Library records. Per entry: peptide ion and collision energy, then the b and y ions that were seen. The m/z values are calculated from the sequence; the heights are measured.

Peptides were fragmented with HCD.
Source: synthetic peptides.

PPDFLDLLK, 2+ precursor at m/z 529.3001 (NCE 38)
147.113 83 y1
260.197 36 y2
310.140 22 b3
373.281 21 y3
457.208 14 b4
480.774 29 y8^2+
488.308 13 y4
601.392 11 y5
685.319 100 b6
748.460 28 y6
798.403 25 b7
863.487 40 y7
960.540 70 y8

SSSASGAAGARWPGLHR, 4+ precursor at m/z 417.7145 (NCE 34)
175.071 17 b2
175.119 92 y1
241.645 11 y4^2+
312.178 11 y2
374.209 11 y10^3+
461.262 6 y7^2+
482.283 33 y4
496.780 9 y8^2+
525.291 100 y9^2+
560.810 93 y10^2+
579.336 23 y5
596.328 27 y11^2+
624.839 43 y12^2+
668.355 71 y13^2+
703.874 7 y14^2+
765.415 12 y6

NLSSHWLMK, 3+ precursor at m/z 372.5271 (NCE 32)
147.113 100 y1
228.134 7 b2
278.153 64 y2
289.162 2 y4^2+
357.691 42 y5^2+
391.237 25 y3
401.207 25 y6^2+
444.723 29 y7^2+
501.265 2 y8^2+
577.317 35 y4
714.376 11 y5
801.408 3 y6

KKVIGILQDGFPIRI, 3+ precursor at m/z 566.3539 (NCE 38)
129.102 11 b2^2+
132.102 1 y1
249.674 21 y4^2+
257.197 8 b2
288.203 8 y2
320.231 1 b6^2+
323.208 2 y5^2+
356.266 5 b3
401.287 10 y3
469.350 10 b4
498.340 100 y4
526.371 11 b5
639.455 39 b6
645.408 10 y5
702.430 57 y6
752.539 10 b7
817.457 45 y7
880.598 1 b8
945.515 20 y8
1052.646 3 b10
1058.599 3 y9

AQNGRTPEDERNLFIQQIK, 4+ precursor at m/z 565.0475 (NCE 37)
147.113 85 y1
200.103 66 b2
260.197 43 y2
388.255 9 y3
516.314 16 y4
527.268 3 b5
580.351 7 y9^2+
628.316 11 b6
629.398 24 y5
644.872 100 y10^2+
648.681 14 y16^3+
684.816 7 b12^2+
686.696 77 y17^3+
702.386 15 y11^2+
729.382 13 y18^3+
741.358 10 b13^2+
766.907 7 y12^2+
776.466 9 y6
814.892 8 b14^2+
815.433 20 y13^2+
854.411 4 b8
865.957 5 y14^2+
1003.594 4 y8
1029.540 17 y17^2+

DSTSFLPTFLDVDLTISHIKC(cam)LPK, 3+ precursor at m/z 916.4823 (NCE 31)
147.113 6 y1
203.066 5 b2
244.166 22 y2
357.250 4 y3
391.146 5 b4
517.280 6 y4
538.214 5 b5
645.375 10 y5
651.298 9 b6
655.387 4 y11^2+
876.490 6 y15^2+
950.024 11 y16^2+
982.550 10 y8
1000.548 9 y17^2+
1049.074 100 y18^2+
1105.616 32 y19^2+
1179.151 9 y20^2+
1424.793 12 y12